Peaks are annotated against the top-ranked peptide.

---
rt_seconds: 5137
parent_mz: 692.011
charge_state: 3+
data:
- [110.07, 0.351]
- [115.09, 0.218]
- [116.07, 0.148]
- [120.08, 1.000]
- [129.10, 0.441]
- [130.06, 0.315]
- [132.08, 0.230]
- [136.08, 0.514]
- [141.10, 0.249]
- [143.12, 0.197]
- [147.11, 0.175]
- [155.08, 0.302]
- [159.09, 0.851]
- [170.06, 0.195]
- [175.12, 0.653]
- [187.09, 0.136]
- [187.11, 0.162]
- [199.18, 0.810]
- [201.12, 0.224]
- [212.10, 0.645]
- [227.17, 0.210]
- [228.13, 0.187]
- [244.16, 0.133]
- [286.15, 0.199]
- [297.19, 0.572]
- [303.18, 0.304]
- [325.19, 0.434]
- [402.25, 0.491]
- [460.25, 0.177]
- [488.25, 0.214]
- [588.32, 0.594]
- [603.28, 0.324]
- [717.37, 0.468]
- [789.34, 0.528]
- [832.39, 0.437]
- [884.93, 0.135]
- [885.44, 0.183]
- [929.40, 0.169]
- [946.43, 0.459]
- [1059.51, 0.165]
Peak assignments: y1 +R 175.12; y2 +Q 303.18; y3 +V 402.25; y4 +W 588.32; y5 +E 717.37; y6 +D 832.39; y7 +N 946.43; y8 +L 1059.51; b2 +II 227.17; y2-NH3 286.15; y7-NH3 929.40; a2 199.18; PG internal 155.08; PGG internal 212.10; LN internal 228.13; IPGG internal 325.19; PGGIY internal 488.25; PGGIYD internal 603.28; immonium Y 136.08; immonium W 159.09
Sequence: IIPGGIYDADLNDEWVQR
Reliability: very high
Lower-ranked matches: -
Monoisotopic mass: 2073.0167 Da | Share of listed intensity explained: 59% | Backbone bonds with an ion: 9 of 17 | Species: Homo sapiens | Neutral mass: 2073.011 Da

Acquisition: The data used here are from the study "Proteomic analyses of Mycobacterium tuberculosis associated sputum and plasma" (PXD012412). Species listed for the study: Mycobacterium tuberculosis and Homo sapiens. Proteomic survey of sputum and blood plasma from people with active tuberculosis, latent tuberculosis and healthy individuals, aiming to find biomarkers that distinguish infection outcomes. Protease: trypsin. The instrument in this experiment was Q Exactive; ions were fragmented by HCD.